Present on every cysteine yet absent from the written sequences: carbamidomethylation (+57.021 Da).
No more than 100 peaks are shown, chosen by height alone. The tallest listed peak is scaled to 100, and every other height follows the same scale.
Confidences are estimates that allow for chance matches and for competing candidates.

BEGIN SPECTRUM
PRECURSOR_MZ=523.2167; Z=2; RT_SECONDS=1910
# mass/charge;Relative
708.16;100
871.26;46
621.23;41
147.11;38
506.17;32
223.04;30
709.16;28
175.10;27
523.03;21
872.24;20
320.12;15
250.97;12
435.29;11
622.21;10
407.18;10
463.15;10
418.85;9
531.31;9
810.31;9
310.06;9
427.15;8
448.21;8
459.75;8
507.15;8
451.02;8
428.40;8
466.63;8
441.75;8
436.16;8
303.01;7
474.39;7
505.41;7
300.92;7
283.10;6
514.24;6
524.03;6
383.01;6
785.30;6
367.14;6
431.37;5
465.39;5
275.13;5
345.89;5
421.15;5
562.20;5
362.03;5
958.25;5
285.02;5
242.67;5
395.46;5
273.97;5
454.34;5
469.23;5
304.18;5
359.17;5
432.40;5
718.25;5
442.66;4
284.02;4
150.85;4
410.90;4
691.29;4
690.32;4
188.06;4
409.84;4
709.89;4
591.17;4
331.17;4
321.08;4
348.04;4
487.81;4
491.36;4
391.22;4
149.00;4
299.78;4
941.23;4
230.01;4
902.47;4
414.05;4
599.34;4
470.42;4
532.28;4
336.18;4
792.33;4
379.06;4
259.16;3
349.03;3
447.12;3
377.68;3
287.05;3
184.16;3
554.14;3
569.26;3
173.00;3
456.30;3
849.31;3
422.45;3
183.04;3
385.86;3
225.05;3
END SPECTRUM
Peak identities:
y6	708.16
y7 or b8	871.26
y5	621.23
a2	147.11
y4	506.17
y6 isotope	709.16
y1 or b2	175.10
b3-H2O	320.12
y3	435.29
y5 isotope	622.21
b4-H2O	407.18
a3	310.06
y7-H2O^2	427.15
y4 isotope	507.15
y6-H2O	690.32
y2-NH3	287.05
Interpretation: SSYSDAMER
Confidence in the match: very high, 99%
Modifications: none
Elemental formula: C41H64N12O18S
Calculated monoisotopic mass: 1044.4182 Da
Explained intensity: 45%
Bonds covered: 4 of 8
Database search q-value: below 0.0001
Protein match: DNA gyrase subunit A (gyrA, D6GSU6)
Position in protein: 400-408
Organism: Filifactor alocis

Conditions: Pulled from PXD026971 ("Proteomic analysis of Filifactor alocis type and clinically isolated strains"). Species sampled: Filifactor alocis. Protease: trypsin. Setup: Orbitrap Fusion, HCD. MS2 resolution: low (0.5 m/z tolerance).